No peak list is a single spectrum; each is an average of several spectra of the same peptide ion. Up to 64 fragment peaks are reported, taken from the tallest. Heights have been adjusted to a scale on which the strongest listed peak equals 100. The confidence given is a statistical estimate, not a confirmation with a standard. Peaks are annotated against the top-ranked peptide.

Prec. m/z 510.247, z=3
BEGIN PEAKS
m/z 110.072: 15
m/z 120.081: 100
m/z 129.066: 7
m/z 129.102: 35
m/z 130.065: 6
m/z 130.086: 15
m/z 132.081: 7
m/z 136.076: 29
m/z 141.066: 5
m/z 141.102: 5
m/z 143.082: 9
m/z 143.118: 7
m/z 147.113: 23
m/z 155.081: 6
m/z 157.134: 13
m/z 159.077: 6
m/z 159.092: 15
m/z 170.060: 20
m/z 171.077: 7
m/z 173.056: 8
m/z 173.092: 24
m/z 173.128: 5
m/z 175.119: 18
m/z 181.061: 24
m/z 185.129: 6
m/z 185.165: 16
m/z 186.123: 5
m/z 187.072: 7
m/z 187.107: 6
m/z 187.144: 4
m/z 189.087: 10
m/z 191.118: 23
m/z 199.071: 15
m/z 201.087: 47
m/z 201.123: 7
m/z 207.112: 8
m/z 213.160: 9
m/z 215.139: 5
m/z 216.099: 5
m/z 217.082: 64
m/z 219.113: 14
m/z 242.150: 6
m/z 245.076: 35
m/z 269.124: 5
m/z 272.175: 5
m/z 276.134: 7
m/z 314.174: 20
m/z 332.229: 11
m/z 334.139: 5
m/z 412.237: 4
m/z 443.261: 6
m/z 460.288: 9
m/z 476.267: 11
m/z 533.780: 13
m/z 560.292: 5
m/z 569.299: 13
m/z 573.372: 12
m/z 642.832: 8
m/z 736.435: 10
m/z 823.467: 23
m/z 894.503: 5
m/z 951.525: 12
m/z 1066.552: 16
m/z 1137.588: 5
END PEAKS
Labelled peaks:
| m/z | ion |
|---|---|
| 120.081 | imm. F |
| 129.066 | internal-GA |
| 129.102 | y_1-H2O |
| 130.086 | y_1-NH3 |
| 136.076 | imm. Y |
| 141.066 | internal-AS-H2O |
| 147.113 | y_1 |
| 159.077 | internal-AS |
| 173.056 | internal-DG |
| 186.123 | internal-GK |
| 187.072 | internal-AD |
| 191.118 | internal-FA-CO |
| 216.099 | internal-GAS |
| 217.082 | a_2 |
| 219.113 | internal-FA |
| 242.150 | internal-LQ |
| 245.076 | b_2 |
| 332.229 | y_3 |
| 334.139 | internal-FAD |
| 412.237 | y_7++ |
| 443.261 | y_4-NH3 |
| 460.288 | y_4 |
| 476.267 | y_9++ |
| 533.780 | y_10++ |
| 560.292 | y_11-H2O++ |
| 569.299 | y_11++ |
| 573.372 | y_5 |
| 642.832 | y_12++ |
| 736.435 | y_6 |
| 823.467 | y_7 |
| 894.503 | y_8 |
| 951.525 | y_9 |
| 1066.552 | y_10 |
| 1137.588 | y_11 |
Rank 1: DEFADGASYLQGKK, probability 0.99
Chemical formula: C67H101N17O24
Matched intensity: 61%
Bonds covered: 11 of 13
Source protein: Ketol-acid reductoisomerase (NADP(+)) (ilvC, P05793)
Residues: 26-39
Taxon: Escherichia coli
Residues the ladder does not order: D1-E2, G12-K13

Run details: Sample species: Escherichia coli. Which fragmentation method? HCD.